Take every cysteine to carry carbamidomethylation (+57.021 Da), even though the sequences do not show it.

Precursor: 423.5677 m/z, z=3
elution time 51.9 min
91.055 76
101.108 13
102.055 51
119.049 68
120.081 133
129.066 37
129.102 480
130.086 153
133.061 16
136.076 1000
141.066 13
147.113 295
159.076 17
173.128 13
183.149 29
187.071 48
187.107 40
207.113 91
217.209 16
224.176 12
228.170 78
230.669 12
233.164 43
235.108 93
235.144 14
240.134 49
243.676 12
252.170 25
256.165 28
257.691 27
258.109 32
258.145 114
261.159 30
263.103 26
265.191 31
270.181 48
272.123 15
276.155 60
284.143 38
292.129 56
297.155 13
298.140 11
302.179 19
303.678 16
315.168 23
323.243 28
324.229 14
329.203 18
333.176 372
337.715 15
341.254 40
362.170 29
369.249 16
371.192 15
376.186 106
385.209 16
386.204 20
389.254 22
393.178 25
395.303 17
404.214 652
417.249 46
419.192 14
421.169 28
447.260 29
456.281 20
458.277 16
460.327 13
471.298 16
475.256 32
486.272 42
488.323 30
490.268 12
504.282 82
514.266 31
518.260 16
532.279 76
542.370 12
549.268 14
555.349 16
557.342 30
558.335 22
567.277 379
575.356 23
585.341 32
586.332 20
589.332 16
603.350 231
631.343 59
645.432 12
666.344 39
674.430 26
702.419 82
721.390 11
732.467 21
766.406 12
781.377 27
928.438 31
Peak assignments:
147.113  y1
276.155  y2
333.176  y3
404.214  y4
567.277  y5
284.143  y5++
666.344  y6
781.377  y7
928.438  y8
228.170  b2
341.254  b3
488.323  b4
603.350  b5
302.179  b5++
702.419  b6
129.102  y1-H2O
130.086  y1-NH3
258.145  y2-H2O
315.168  y3-H2O
386.204  y4-H2O
549.268  y5-H2O
323.243  b3-H2O
324.229  b3-NH3
471.298  b4-NH3
585.341  b5-H2O
460.327  a4
575.356  a5
129.066  internal AG
159.076  internal GE-CO
187.071  internal GE
207.113  internal YA-CO
233.164  internal LF-CO
235.108  internal YA
258.109  internal AGE
261.159  internal LF
263.103  internal FD
292.129  internal YAG
362.170  internal FDV
376.186  internal LFD
389.254  internal KLF
421.169  internal YAGE
475.256  internal LFDV
504.282  internal KLFD
101.108  imm(K)
102.055  imm(E)
120.081  imm(F)
136.076  imm(Y)
Proposed sequence: VKLFDVYAGEK
Match confidence: 99%
Modifications: none
Elemental formula: C60H93N13O17
Theoretical neutral mass: 1267.6812 Da
Intensity explained: 81%
Protein match: Phenylalanine--tRNA ligase beta subunit (pheT, Q8CWX2)
Residues: 745-755
Protein's organism: Streptococcus mutans

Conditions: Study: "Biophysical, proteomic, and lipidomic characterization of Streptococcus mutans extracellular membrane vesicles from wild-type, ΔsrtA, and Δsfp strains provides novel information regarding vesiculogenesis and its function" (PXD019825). Organism: Streptococcus mutans serotype C. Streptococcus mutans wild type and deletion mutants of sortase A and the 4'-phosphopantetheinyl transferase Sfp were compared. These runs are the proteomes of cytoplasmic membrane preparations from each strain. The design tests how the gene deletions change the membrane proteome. The sample: material: cytoplasmic membrane; medium: Terleckyj defined medium; genotype: wild type. Digest: trypsin. Instrument: Q Exactive HF.